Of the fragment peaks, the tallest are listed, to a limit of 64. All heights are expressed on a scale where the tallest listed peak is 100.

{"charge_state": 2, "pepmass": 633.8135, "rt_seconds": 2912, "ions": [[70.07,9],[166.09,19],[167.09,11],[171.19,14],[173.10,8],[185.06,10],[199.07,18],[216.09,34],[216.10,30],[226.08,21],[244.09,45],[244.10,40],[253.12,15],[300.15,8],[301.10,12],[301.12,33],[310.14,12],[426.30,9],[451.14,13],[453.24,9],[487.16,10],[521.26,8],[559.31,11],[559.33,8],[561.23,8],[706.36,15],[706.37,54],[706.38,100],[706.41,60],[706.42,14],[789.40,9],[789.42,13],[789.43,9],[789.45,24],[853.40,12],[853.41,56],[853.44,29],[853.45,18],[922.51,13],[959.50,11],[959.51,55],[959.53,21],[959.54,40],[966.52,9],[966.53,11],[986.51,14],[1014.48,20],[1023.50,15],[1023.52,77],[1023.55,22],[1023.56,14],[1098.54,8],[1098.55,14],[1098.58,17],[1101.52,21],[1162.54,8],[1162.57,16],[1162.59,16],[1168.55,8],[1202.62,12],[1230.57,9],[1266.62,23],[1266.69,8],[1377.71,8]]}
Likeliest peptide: NEGLM[Oxidation]PRSLSF
Confidence: 99%
Modified residues: oxidation on M5 | Theoretical neutral mass: 1265.6074 Da | Intensity explained: 42% | Bonds covered: 7 of 10 | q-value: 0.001 | Protein: NHS-like protein 1 (NHSL1, Q5SYE7) | Protein positions: 1486-1496 | Residues whose order the peaks leave open: N1-E2, P6-R7, S8-L9
Marked peaks:
| m/z | ion |
|---|---|
| 166.09 | y1 |
| 253.12 | y2 |
| 453.24 | y4 |
| 706.38 | y6 |
| 853.41 | y7 |
| 966.52 | y8 |
| 1023.52 | y9 |
| 244.09 | b2 |
| 301.12 | b3 |
| 561.23 | b5 |
| 1014.48 | b9 |
| 1101.52 | b10 |
| 789.42 | y7-CH4SO |
| 959.53 | y9-CH4SO |
| 226.08 | b2-H2O |
| 216.10 | a2 |
| 986.51 | a9 |
| 1266.62 | prec |
| 300.15 | int EGL |
| 70.07 | imm(P) |

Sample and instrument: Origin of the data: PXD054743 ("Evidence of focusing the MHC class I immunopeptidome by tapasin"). The sample derives from Homo sapiens. Non-denaturing cell lysis, MHC class I immunoaffinity purification with pan-HLA class I antibody W6/32, acid elution of peptides, fractionation into 9 peptide pools per line; DDA on a SCIEX TripleTOF 5600+. Take into account that no protease digestion was applied to these peptides. Instrument = TripleTOF 5600.